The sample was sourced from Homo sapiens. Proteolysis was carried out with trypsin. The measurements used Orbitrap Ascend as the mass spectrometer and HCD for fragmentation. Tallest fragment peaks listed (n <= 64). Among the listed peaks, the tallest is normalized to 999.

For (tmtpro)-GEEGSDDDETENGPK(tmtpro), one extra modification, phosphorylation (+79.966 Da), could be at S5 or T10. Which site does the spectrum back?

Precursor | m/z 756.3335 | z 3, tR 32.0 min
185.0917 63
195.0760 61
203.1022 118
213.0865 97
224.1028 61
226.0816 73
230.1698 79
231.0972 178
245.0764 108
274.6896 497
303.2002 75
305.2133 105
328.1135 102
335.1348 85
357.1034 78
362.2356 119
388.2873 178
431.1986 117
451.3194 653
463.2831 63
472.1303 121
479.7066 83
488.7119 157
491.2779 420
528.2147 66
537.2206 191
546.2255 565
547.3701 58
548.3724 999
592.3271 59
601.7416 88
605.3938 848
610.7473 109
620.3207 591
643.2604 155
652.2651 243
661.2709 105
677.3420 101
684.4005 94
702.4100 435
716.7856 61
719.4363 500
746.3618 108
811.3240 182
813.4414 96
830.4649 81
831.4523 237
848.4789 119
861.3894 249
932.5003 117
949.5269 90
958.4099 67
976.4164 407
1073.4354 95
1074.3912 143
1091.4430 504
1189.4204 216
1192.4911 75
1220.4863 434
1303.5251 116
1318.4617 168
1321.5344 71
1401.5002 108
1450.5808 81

The site that agrees with b7 at 1074.3912, b8 at 1189.4204 and b9 at 1318.4617 is S5 and not T10. Modification site S5, peptide (tmtpro)-GEEGS(ph)DDDETENGPK(tmtpro).

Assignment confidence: 99%
Interpreted peaks:
203.1022 int(ET-CO)
213.0865 int(ET-H2O)
231.0972 int(ET)
245.0764 int(DE)
274.6896 y2++
303.2002 y3++
305.2133 intact tag
362.2356 b1
451.3194 y1
463.2831 a2
491.2779 b2
548.3724 y2
592.3271 a3
605.3938 y3
620.3207 b3
677.3420 b4
702.4100 y4-NH3
719.4363 y4
746.3618 b5-H3PO4
830.4649 y5-H2O
831.4523 y5-NH3
848.4789 y5
861.3894 b6-H3PO4
932.5003 y6-NH3
949.5269 y6
976.4164 b7-H3PO4
1074.3912 b7
1091.4430 b8-H3PO4
1189.4204 b8
1220.4863 b9-H3PO4
1318.4617 b9
1321.5344 b10-H3PO4
1401.5002 b10-H2O
1450.5808 b11-H3PO4